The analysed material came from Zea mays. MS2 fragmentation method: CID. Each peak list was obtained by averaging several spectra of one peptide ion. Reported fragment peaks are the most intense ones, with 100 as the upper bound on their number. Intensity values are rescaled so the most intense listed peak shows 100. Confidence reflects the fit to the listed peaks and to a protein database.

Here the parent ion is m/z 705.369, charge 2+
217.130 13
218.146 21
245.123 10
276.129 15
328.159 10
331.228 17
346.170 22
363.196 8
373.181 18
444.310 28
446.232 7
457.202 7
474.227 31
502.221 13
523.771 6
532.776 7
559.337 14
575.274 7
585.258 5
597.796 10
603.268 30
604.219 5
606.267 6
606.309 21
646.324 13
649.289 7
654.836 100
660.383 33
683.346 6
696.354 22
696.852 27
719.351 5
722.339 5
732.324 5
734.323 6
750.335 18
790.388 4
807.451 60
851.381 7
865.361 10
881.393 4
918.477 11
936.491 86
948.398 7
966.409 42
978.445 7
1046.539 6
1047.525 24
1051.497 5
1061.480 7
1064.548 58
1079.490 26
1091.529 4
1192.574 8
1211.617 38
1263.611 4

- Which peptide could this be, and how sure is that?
  TPFQEFTDLLAK (confidence 0.99)

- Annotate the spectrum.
  y2 218.146, y3 331.228, y4 444.310, y5 559.337, y6 660.383, y7 807.451, y8 936.491, y9 1064.548, y9++ 532.776, y10 1211.617, y10++ 606.309, y11++ 654.836, b3 346.170, b4 474.227, b5 603.268, b6 750.335, b7 851.381, b8 966.409, b9 1079.490, b10 1192.574, b11 1263.611, y8-H2O 918.477, y9-H2O 1046.539, y9-NH3 1047.525, y9-H2O++ 523.771, y10-NH3++ 597.796, y11-NH3++ 646.324, b3-H2O 328.159, b4-NH3 457.202, b5-H2O 585.258, b6-H2O 732.324, b8-H2O 948.398, b9-H2O 1061.480, a4 446.232, a5 575.274, a6 722.339, a9 1051.497, precursor-H2O++ 696.354, precursor-NH3++ 696.852, internal PF-CO 217.130, internal PF 245.123, internal FQ 276.129, internal PFQ 373.181, internal PFQE 502.221, internal PFQEF 649.289

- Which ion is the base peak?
  m/z 654.836 represents y11++, namely the last 11 residues (PFQEFTDLLAK), charge 2+.